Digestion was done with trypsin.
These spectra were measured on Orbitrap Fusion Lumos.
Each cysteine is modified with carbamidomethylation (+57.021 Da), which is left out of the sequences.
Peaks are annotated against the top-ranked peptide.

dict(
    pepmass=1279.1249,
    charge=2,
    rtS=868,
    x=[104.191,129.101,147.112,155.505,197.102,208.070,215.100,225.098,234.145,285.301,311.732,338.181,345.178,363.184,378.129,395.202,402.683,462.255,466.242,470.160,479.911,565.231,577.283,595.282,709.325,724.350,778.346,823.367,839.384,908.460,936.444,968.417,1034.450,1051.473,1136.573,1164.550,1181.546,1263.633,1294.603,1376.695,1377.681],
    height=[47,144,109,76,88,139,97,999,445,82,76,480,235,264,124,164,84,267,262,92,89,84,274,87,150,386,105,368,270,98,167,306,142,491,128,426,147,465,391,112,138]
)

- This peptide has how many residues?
  Peptide length = 23 residues.

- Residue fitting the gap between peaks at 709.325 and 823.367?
  A gap of 114.042 fits asparagine (N), residue mass 114.043.

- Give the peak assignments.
  129.10 is y1-H2O, 147.11 is y1, 197.10 is a2, 225.10 is b2, 234.15 is y2, 338.18 is b3, 345.18 is y3-H2O, 363.18 is y3, 378.13 is int(DFD), 395.20 is b4, 462.26 is y4, 466.24 is b5, 577.28 is y5, 595.28 is b6, 709.33 is b7, 724.35 is y6, 823.37 is b8, 839.38 is y7, 908.46 is b17-H2O 2+, 936.44 is b9, 968.42 is y8, 1034.45 is b10-NH3, 1051.47 is b10, 1136.57 is a11, 1164.55 is b11, 1181.55 is y10, 1263.63 is b12, 1294.60 is y11, 1376.70 is b13

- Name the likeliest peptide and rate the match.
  {"SHLGAENNIDLVLNVEDFDVESK": "near certain, 99%"}

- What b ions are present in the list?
  b2, b3, b4, b5, b6, b7, b8, b9, b10, b11, b12 and b13.

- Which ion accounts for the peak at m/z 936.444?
  m/z 936.444: b9, the first 9 residues (SHLGAENNI), charge 1+.